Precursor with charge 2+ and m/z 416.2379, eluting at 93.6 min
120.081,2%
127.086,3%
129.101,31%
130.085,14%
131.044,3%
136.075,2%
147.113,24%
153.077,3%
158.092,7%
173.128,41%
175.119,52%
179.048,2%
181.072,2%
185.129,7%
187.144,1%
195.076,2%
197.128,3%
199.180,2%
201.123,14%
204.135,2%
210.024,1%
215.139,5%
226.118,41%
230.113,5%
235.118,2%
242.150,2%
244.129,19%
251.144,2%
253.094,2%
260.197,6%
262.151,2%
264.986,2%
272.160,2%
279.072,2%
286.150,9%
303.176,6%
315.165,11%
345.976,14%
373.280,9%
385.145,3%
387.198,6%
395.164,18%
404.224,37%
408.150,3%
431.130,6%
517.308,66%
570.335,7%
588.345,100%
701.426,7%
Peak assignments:
- y1 +R, 175.119
- y2 +S, 262.151
- y4 +AA, 404.224
- y5 +L, 517.308
- y6 +A, 588.345
- y7 +L, 701.426
- b1 +(carb)-S, 131.044
- b2 +L, 244.129
- b3 +A, 315.165
- y1-17, 158.092
- y4-17, 387.198
- b2-18, 226.118
- internal-LA, 185.129
- internal-AAS, 230.113
Candidates:
1. (carb)-SLALAASR: 40%
2. (carb)-SLAALASR: 35%
The order of two neighbouring residues is in doubt.

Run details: Organism(s): Homo sapiens. The enzyme used for digestion was trypsin. These spectra were measured on Q Exactive.